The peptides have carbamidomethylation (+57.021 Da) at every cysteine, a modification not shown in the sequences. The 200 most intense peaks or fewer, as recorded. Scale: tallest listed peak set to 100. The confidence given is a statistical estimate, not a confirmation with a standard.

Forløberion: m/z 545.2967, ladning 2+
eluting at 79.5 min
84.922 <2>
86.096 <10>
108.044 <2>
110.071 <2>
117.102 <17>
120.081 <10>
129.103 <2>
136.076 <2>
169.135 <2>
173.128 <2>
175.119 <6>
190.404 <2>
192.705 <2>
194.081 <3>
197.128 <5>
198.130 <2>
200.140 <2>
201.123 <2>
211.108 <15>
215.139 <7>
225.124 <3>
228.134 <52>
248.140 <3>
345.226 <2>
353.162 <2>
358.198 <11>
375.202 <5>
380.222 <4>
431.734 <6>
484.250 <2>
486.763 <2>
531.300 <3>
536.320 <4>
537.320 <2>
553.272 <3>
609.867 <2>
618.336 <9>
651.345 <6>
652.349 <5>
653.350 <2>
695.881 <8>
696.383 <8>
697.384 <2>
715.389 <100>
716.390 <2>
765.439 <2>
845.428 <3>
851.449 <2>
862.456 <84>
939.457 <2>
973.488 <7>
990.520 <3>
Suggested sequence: VQFPSWLGR
Est. probability: 99%
Theoretical neutral mass: 1088.5767 Da
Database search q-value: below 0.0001
Species: Toxoplasma gondii
Order not fixed by the main ion series: L7-G8
Identified fragments: 175.119 y1, 345.226 y3, 531.300 y4, 618.336 y5, 715.389 y6, 358.198 y6++, 862.456 y7, 431.734 y7++, 990.520 y8, 228.134 b2, 375.202 b3, 845.428 y7-NH3, 973.488 y8-NH3, 211.108 b2-NH3, 200.140 a2, 86.096 imm. L/I, 120.081 imm. F, 716.390 y6 iso1

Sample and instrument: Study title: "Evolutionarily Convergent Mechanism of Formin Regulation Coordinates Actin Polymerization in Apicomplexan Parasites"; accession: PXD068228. The origin of the sample is Toxoplasma gondii ME49. Sample details: strain: ME49; extract: in-gel tryptic digest. The protease used was trypsin. The mass spectrometer used for acquisition was Orbitrap Eclipse.